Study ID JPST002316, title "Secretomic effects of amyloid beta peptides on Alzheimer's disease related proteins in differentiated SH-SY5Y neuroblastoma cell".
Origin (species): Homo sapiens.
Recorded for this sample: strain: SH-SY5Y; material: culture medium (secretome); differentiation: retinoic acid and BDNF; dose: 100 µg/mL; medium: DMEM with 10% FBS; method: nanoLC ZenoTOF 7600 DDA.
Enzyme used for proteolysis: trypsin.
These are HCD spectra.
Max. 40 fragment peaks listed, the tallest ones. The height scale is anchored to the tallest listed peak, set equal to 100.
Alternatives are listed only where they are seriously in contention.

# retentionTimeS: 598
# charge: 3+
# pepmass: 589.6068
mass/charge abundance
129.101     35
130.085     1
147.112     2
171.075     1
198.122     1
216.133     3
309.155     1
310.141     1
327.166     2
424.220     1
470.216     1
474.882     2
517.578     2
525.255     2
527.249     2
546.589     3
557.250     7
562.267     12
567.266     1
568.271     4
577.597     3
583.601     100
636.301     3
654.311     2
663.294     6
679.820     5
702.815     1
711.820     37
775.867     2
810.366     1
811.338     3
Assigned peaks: 147.112 (y(1)+ +K); 567.266 (y(4)+ +C[Propionamide]M[Oxidation]V); 811.338 (y(6)+ +DE); 470.216 (y(7)++ +K); 557.250 (y(9)++ +SS); 663.294 (y(11)++ +PD); 711.820 (y(12)++ +P); 474.882 (y(12)+++); 775.867 (y(13)++ +K); 517.578 (y(13)+++); 546.589 (y(14)+++ +S); 654.311 (b(6)+); 130.085 (y(1)-NH3+); 525.255 (y(9)-CH4SO++); 679.820 (y(12)-CH4SO++); 702.815 (y(12)-H2O++); 327.166 (b(3)-H2O+); 424.220 (b(4)-H2O+); 636.301 (b(6)-H2O+); 810.366 (b(8)-H2O+); 527.249 (b(10)-H2O++); 568.271 (prec-CH4SO+++); 583.601 (prec-H2O+++); 310.141 (internal PPD)
Likeliest peptide: ESKPPDSSKDEC[Propionamide]M[Oxidation]VK
Conf.: 75%
Neutral mass: 1765.799 Da